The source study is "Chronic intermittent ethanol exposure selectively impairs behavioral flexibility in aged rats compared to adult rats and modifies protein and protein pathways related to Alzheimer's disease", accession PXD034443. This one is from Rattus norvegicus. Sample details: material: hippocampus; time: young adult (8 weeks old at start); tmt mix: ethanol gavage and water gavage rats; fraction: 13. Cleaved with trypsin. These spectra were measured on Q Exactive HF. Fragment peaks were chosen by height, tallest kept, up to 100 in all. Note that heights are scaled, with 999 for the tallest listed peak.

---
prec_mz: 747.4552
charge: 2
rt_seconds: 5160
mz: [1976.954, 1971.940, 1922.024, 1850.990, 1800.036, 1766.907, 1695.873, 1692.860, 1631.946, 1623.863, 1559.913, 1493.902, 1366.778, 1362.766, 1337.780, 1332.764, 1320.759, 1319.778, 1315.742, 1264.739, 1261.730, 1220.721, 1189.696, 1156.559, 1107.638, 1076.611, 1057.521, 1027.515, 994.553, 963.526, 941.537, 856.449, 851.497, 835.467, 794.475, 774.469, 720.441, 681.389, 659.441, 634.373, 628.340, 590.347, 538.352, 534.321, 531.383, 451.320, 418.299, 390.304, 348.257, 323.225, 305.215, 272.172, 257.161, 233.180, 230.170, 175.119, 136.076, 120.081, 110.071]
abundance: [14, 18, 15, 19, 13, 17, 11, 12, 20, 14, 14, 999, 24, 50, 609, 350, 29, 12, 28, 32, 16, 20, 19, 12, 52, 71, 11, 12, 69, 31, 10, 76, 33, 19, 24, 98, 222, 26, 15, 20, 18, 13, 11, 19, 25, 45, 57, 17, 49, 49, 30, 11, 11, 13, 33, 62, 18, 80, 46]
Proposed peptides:
#1 (tmtpro)-LLQDYGLIVR, probability 99%
Modifications: a TMTpro tag on the N-terminus
Molecular formula: C63[13C]7H117N15[15N]2O18
Calculated mass: 1492.8938 Da
Explained intensity: 49%
Bonds covered: 8 of 9
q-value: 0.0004
From protein: Exonuclease 3'-5' domain-containing protein 2 (Exd2, B2GUW4)
Protein positions: 202-211
Organism: Rattus norvegicus
Measured neutral mass: 1492.896 Da
Residues the ladder does not order: Y5-G6
Annotated peaks:
- 136.08: imm. Y
- 175.12: y1
- 257.16: y2-NH3
- 305.22: intact tag
- 390.30: a1
- 418.30: b1
- 531.38: b2
- 659.44: b3
- 720.44: y6
- 774.47: b4
- 835.47: y7
- 963.53: y8
- 994.55: b6
- 1076.61: y9
- 1107.64: b7
- 1220.72: b8
- 1319.78: b9
- 1493.90: parent